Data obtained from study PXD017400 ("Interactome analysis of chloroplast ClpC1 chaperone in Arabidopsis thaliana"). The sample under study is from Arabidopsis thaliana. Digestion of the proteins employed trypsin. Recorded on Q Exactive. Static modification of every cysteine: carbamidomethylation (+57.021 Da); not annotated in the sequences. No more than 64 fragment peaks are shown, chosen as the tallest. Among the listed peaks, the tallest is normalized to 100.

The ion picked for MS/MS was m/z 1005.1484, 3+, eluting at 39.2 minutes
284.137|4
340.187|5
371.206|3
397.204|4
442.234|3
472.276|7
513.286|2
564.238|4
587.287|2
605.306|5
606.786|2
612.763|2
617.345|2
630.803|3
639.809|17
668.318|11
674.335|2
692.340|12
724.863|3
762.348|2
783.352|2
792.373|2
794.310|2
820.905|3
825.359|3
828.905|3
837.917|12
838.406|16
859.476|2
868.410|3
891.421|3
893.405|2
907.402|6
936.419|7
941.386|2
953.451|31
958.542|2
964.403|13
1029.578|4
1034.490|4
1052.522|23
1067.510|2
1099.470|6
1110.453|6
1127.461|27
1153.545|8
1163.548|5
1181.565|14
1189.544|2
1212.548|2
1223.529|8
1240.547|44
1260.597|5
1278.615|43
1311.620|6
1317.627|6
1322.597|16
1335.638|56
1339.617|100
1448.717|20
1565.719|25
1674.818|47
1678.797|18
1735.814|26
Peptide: WFDTNYHYIVPELGPEVNFSYASHK
Confidence: near certain, 99%
Elemental formula: C143H193N33O40; Calculated monoisotopic mass: 3012.4083 Da; Share of listed intensity explained: 87%; Observed mass: 3012.423 Da; Order taken from the database: W1-H7, P11-E12, N18-F19, Y21-A22, S23-K25
Annotation: internal PEL at 340.187 | y3 at 371.206 | internal HYIV at 513.286 | b8(2+) at 564.238 | internal PEVNF at 587.287 | y5 at 605.306 | y11-H2O(2+) at 630.803 | y11(2+) at 639.809 | y12(2+) at 668.318 | y6-H2O at 674.335 | y6 at 692.340 | y13(2+) at 724.863 | b12(2+) at 783.352 | y15-H2O(2+) at 828.905 | y15(2+) at 837.917 | b14(2+) at 868.410 | y8-NH3 at 936.419 | y8 at 953.451 | b7 at 964.403 | y9 at 1052.522 | a8 at 1099.470 | b8 at 1127.461 | y10-H2O at 1163.548 | y10 at 1181.565 | a9 at 1212.548 | b9-NH3 at 1223.529 | b9 at 1240.547 | y11-H2O at 1260.597 | y11 at 1278.615 | a10 at 1311.620 | y12-H2O at 1317.627 | b10-NH3 at 1322.597 | y12 at 1335.638 | b10 at 1339.617 | y13 at 1448.717 | b12 at 1565.719 | y15 at 1674.818 | b13 at 1678.797 | b14 at 1735.814